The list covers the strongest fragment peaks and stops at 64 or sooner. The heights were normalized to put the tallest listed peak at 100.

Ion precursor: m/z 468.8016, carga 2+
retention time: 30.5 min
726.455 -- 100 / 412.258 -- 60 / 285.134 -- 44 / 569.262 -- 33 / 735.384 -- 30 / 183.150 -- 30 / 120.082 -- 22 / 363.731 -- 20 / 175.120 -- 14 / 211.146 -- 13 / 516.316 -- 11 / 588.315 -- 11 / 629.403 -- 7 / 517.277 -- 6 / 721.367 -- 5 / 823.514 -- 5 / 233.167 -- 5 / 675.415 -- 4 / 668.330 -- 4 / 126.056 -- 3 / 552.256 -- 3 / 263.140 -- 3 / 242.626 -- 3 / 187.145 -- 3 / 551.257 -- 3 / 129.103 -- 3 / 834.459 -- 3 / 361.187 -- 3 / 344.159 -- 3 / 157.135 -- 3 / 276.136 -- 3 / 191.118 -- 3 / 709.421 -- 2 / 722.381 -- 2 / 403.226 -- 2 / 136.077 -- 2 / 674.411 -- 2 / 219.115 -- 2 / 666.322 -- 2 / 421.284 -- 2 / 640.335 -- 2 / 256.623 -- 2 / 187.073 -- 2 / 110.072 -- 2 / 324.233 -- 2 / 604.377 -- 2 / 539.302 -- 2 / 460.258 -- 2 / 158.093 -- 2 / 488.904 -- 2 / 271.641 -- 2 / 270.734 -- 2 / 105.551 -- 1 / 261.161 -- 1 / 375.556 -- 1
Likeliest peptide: LPPILLDR
Confidence: confident
Also possible: none
Precursor mass error: +8.8 ppm
Matched intensity: 52%
From protein: Translocation and assembly module TamB C-terminal domain-containing protein (C3Y92_15395, A0A4P6I3R0)
Measured neutral mass: 935.589 Da
Identified fragments:
- 175.120: y1
- 516.316: y4
- 629.403: y5
- 726.455: y6
- 363.731: y6 2+
- 823.514: y7
- 412.258: y7 2+
- 211.146: b2
- 421.284: b4
- 158.093: y1-NH3
- 183.150: a2

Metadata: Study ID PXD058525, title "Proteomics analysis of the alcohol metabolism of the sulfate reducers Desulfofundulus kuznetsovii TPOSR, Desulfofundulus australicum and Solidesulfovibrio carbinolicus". Proteolysis: trypsin. Mass spectrometer Orbitrap Exploris 480, fragmentation HCD.